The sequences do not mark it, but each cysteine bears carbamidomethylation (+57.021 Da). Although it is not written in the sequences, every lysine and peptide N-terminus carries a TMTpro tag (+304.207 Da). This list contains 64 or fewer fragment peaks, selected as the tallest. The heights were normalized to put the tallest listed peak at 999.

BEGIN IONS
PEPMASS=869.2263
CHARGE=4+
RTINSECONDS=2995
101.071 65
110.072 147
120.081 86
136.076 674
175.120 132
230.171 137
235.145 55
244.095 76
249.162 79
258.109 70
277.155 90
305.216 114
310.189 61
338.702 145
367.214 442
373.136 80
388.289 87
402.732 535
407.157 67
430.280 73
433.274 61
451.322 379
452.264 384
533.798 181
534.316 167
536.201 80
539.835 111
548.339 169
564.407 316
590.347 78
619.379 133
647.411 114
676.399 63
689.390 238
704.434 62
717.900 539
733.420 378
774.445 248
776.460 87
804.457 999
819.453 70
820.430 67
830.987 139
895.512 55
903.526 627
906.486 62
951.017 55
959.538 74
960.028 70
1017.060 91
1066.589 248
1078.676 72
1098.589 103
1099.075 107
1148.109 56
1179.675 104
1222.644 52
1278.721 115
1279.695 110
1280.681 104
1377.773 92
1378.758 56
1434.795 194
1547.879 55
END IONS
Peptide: GSVAGGAVYLVYDQELLGPSDKSEAALR 99%
Modifications: only the fixed ones
Chemical formula: C142[13C]14H251N35[15N]4O49
Bonds covered: 19 of 27
Order not fixed by the main ion series: G1-V3, P19-D21, K22-E24, A25-L27
Annotated peaks:
mz,ion
101.071,Q immonium
136.076,Y immonium
175.120,y1
244.095,internal-DQ
249.162,internal-YL-CO
258.109,internal-QE
277.155,internal-YL
305.216,tag ion
373.136,internal-DQE
407.157,internal-YDQ
430.280,y4
536.201,internal-YDQE
539.835,y7++
548.339,b3
619.379,b4
676.399,b5
689.390,y10++
717.900,y11++
733.420,b6
774.445,y12++
776.460,a7
804.457,b7
819.453,internal-PSDKS
830.987,y13++
895.512,y14++
903.526,b8
951.017,y15-NH3++
959.538,y15++
1017.060,y16++
1066.589,b9
1098.589,y17++
1148.109,y18++
1179.675,b10
1377.773,y10
1434.795,y11
1547.879,y12

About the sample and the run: Derived from Mus musculus. Experimental condition: material: medial prefrontal cortex. Digestion enzyme: trypsin. What were the spectra measured on? Orbitrap Fusion Lumos.